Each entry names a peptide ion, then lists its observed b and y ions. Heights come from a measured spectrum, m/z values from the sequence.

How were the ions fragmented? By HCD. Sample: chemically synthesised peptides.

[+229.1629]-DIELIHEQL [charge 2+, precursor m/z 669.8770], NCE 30
- mz=132.102 int=1.0 = y1
- mz=260.160 int=6.0 = y2
- mz=345.197 int=3.0 = b1
- mz=389.203 int=3.0 = y3
- mz=458.281 int=3.0 = b2
- mz=475.779 int=71.0 = b6^2
- mz=540.300 int=100.0 = b7^2
- mz=587.324 int=15.0 = b3
- mz=604.330 int=93.0 = b8^2
- mz=639.346 int=3.0 = y5
- mz=700.408 int=42.0 = b4
- mz=752.430 int=2.0 = y6
- mz=813.492 int=97.0 = b5
- mz=950.551 int=18.0 = b6
- mz=994.557 int=2.0 = y8
- mz=1079.593 int=9.0 = b7

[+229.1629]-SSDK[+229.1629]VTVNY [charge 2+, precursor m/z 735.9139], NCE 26
- mz=182.081 int=1.0 = y1
- mz=296.124 int=7.0 = y2
- mz=317.202 int=7.0 = b1
- mz=404.234 int=4.0 = b2
- mz=438.763 int=10.0 = b4^2
- mz=488.297 int=23.0 = b5^2
- mz=519.261 int=50.0 = b3
- mz=538.821 int=46.0 = b6^2
- mz=588.355 int=84.0 = b7^2
- mz=645.377 int=100.0 = b8^2
- mz=876.519 int=4.0 = b4
- mz=952.567 int=40.0 = y6
- mz=975.588 int=9.0 = b5
- mz=1067.593 int=3.0 = y7
- mz=1076.635 int=4.0 = b6
- mz=1154.625 int=5.0 = y8
- mz=1175.704 int=6.0 = b7

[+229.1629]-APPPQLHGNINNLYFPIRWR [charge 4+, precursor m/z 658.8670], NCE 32
- mz=175.119 int=7.7 = y1
- mz=301.207 int=38.5 = b1
- mz=398.260 int=30.8 = b2
- mz=485.787 int=23.1 = b7^2
- mz=514.298 int=15.4 = b8^2
- mz=571.319 int=7.7 = b9^2
- mz=600.653 int=69.2 = y14^3
- mz=627.861 int=7.7 = b10^2
- mz=638.348 int=15.4 = y15^3
- mz=684.883 int=7.7 = b11^2
- mz=689.873 int=15.4 = y10^2
- mz=720.424 int=38.5 = b5
- mz=727.436 int=7.7 = y5
- mz=741.904 int=15.4 = b12^2
- mz=745.736 int=15.4 = y18^3
- mz=746.415 int=15.4 = y11^2
- mz=778.087 int=23.1 = y19^3
- mz=798.446 int=15.4 = b13^2
- mz=803.436 int=15.4 = y12^2
- mz=831.947 int=100.0 = y13^2
- mz=833.508 int=30.8 = b6
- mz=900.476 int=61.5 = y14^2
- mz=957.018 int=23.1 = y15^2

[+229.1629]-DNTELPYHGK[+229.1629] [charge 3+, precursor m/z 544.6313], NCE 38
- mz=285.682 int=76.0 = y3^2
- mz=367.213 int=6.0 = y4^2
- mz=376.276 int=12.0 = y1
- mz=415.740 int=19.0 = y5^2
- mz=433.297 int=100.0 = y2
- mz=459.240 int=6.0 = b2
- mz=472.282 int=5.0 = y6^2
- mz=560.288 int=18.0 = b3
- mz=570.356 int=42.0 = y3
- mz=689.330 int=74.0 = b4
- mz=733.419 int=14.0 = y4
- mz=802.414 int=44.0 = b5
- mz=830.472 int=14.0 = y5
- mz=899.467 int=4.0 = b6
- mz=1062.531 int=7.0 = b7

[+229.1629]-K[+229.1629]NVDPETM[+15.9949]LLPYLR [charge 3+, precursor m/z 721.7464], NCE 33
- mz=175.119 int=4.0 = y1
- mz=351.239 int=2.0 = b2^2
- mz=400.773 int=3.0 = b3^2
- mz=458.287 int=100.0 = b4^2
- mz=506.813 int=1.0 = b5^2
- mz=548.319 int=5.0 = y4
- mz=571.335 int=4.0 = b6^2
- mz=621.858 int=2.0 = b7^2
- mz=661.403 int=2.0 = y5
- mz=695.376 int=3.0 = b8^2
- mz=751.918 int=3.0 = b9^2
- mz=774.487 int=2.0 = y6
- mz=808.460 int=2.0 = b10^2
- mz=915.566 int=3.0 = b4
- mz=1248.666 int=5.0 = y10

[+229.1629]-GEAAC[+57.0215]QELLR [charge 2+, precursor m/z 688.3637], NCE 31
- mz=175.119 int=82.0 = y1
- mz=287.192 int=13.0 = b1
- mz=288.203 int=4.0 = y2
- mz=401.287 int=43.0 = y3
- mz=416.234 int=39.0 = b2
- mz=487.271 int=19.0 = b3
- mz=530.330 int=8.0 = y4
- mz=558.308 int=36.0 = b4
- mz=658.388 int=8.0 = y5
- mz=718.339 int=34.0 = b5
- mz=818.419 int=18.0 = y6
- mz=846.398 int=25.0 = b6
- mz=889.456 int=25.0 = y7
- mz=960.493 int=48.0 = y8
- mz=975.440 int=100.0 = b7
- mz=1088.524 int=60.0 = b8
- mz=1089.536 int=22.0 = y9
- mz=1201.608 int=50.0 = b9

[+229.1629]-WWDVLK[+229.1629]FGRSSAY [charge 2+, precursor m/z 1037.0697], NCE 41
- mz=182.081 int=3.0 = y1
- mz=416.250 int=69.0 = b1
- mz=583.283 int=4.0 = y5
- mz=602.329 int=14.0 = b2
- mz=629.361 int=3.0 = y9^2
- mz=640.305 int=14.0 = y6
- mz=643.887 int=6.0 = b6^2
- mz=678.896 int=11.0 = y10^2
- mz=717.356 int=100.0 = b3
- mz=787.373 int=16.0 = y7
- mz=816.424 int=25.0 = b4
- mz=929.508 int=12.0 = b5
- mz=946.533 int=10.0 = b12^2
- mz=1144.631 int=9.0 = y8
- mz=1257.715 int=7.0 = y9
- mz=1356.784 int=26.0 = y10
- mz=1471.811 int=7.0 = y11

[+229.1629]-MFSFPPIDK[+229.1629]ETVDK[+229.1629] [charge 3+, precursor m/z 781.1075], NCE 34
- mz=361.211 int=35.0 = b1
- mz=376.276 int=60.0 = y1
- mz=491.303 int=12.0 = y2
- mz=508.279 int=21.0 = b2
- mz=589.363 int=100.0 = y6^2
- mz=590.371 int=22.0 = y3
- mz=595.311 int=31.0 = b3
- mz=646.877 int=9.0 = y7^2
- mz=691.419 int=16.0 = y4
- mz=703.419 int=2.0 = y8^2
- mz=742.380 int=53.0 = b4
- mz=751.945 int=14.0 = y9^2
- mz=761.431 int=8.0 = b9^2
- mz=800.472 int=96.0 = y10^2
- mz=820.461 int=6.0 = y5
- mz=825.952 int=13.0 = b10^2
- mz=839.432 int=2.0 = b5
- mz=874.006 int=11.0 = y11^2
- mz=876.476 int=4.0 = b11^2
- mz=917.522 int=16.0 = y12^2
- mz=926.010 int=4.0 = b12^2
- mz=983.523 int=19.0 = b13^2
- mz=991.056 int=11.0 = y13^2
- mz=1049.569 int=2.0 = b7
- mz=1164.596 int=13.0 = b8

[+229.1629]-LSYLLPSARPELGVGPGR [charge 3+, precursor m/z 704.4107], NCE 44
- mz=175.119 int=57.0 = y1
- mz=329.193 int=14.0 = y3
- mz=343.254 int=100.0 = b1
- mz=386.215 int=18.0 = y4
- mz=430.286 int=61.0 = b2
- mz=485.283 int=6.0 = y5
- mz=542.305 int=18.0 = y6
- mz=593.350 int=99.0 = b3
- mz=646.857 int=11.0 = y13^2
- mz=655.389 int=44.0 = y7
- mz=703.399 int=8.0 = y14^2
- mz=706.434 int=96.0 = b4
- mz=728.922 int=7.0 = b11^2
- mz=784.431 int=10.0 = y8
- mz=813.974 int=9.0 = b13^2
- mz=819.518 int=41.0 = b5
- mz=841.473 int=6.0 = y16^2
- mz=881.484 int=74.0 = y9
- mz=884.989 int=11.0 = y17^2
- mz=969.057 int=5.0 = b17^2
- mz=1003.603 int=5.0 = b7

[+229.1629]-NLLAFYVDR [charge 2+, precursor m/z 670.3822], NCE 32
- mz=175.119 int=100.0 = y1
- mz=290.146 int=4.0 = y2
- mz=344.213 int=27.0 = b1
- mz=389.214 int=3.0 = y3
- mz=457.297 int=29.0 = b2
- mz=552.278 int=5.0 = y4
- mz=570.381 int=30.0 = b3
- mz=641.418 int=41.0 = b4
- mz=699.346 int=10.0 = y5
- mz=770.383 int=21.0 = y6
- mz=788.487 int=49.0 = b5
- mz=883.467 int=25.0 = y7
- mz=951.550 int=31.0 = b6
- mz=996.551 int=19.0 = y8
- mz=1050.619 int=11.0 = b7
- mz=1165.646 int=55.0 = b8